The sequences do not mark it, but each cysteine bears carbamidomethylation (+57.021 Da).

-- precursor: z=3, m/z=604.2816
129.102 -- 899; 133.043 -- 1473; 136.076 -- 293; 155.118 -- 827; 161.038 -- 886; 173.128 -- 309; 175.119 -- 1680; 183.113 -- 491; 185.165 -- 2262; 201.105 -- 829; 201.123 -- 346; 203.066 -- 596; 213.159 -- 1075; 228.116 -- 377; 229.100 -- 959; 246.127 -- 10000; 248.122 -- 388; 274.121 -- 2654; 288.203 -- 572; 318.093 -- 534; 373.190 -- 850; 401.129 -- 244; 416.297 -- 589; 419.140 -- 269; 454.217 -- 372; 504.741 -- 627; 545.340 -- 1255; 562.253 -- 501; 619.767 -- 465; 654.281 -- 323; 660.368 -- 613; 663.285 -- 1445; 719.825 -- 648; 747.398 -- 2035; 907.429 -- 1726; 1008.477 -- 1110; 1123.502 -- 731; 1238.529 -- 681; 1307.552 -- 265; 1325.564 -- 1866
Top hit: CIVLSDDTCSDEKIR
How sure: 99%
Also possible: none in contention
Intensity explained: 87% | From protein: Transitional endoplasmic reticulum ATPase (VCP, P55072) | Protein positions: 69-83 | Taxon: Homo sapiens
Peaks accounted for: 246.127 = a(2); 274.121 = b(2); 185.165 = IV-CO internal; 747.398 = y(6); 1325.564 = y(11); 907.429 = y(7); 175.119 = y(1); 133.043 = a(1); 663.285 = y(11)++; 545.340 = y(4); 1008.477 = y(8); 213.159 = IV internal; 373.190 = b(3); 1123.502 = y(9); 1238.529 = y(10); 719.825 = y(12)++; 504.741 = y(8)++; 660.368 = y(5); 203.066 = SD internal; 416.297 = y(3); 288.203 = y(2); 318.093 = SDD internal; 562.253 = y(9)++; 183.113 = LS-H2O internal; 619.767 = y(10)++; 454.217 = y(7)++; 201.123 = LS internal; 654.281 = y(11)-H2O++; 173.128 = LS-CO internal; 419.140 = SDDT internal; 1307.552 = y(11)-H2O

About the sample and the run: Source organism: Homo sapiens. Sample conditions: material: lung tissue; clinical group: lung squamous cell carcinoma tumor; method: label-free LC-MS/MS, Q Exactive, basic reversed-phase fractionation; fraction: bRPLC fraction 02. Note that fragmentation was by HCD.